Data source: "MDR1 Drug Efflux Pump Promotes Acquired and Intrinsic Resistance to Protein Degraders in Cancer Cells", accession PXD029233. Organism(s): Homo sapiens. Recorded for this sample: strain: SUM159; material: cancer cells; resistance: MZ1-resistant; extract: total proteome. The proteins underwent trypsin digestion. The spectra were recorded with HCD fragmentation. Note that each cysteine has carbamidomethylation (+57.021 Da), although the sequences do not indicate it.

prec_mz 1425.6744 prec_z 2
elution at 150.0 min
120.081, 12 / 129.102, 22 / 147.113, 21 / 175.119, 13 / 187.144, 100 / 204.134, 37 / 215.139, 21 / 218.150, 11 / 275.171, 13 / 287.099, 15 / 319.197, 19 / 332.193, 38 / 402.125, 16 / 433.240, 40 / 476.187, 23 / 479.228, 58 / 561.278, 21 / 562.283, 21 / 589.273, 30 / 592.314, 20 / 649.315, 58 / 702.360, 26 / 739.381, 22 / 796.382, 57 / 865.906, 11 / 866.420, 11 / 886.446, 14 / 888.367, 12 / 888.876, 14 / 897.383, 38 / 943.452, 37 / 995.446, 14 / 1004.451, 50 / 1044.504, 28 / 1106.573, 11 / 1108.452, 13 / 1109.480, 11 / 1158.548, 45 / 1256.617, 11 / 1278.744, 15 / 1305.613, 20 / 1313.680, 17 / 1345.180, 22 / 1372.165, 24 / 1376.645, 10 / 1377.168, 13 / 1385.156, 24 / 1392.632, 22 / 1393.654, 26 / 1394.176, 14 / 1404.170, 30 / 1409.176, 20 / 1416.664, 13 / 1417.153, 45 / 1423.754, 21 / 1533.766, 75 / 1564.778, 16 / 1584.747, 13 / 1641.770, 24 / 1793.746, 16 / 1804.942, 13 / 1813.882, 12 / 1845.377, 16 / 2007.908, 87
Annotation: no ion series assigned
Shortlist: unknown
Measured neutral mass: 2849.334 Da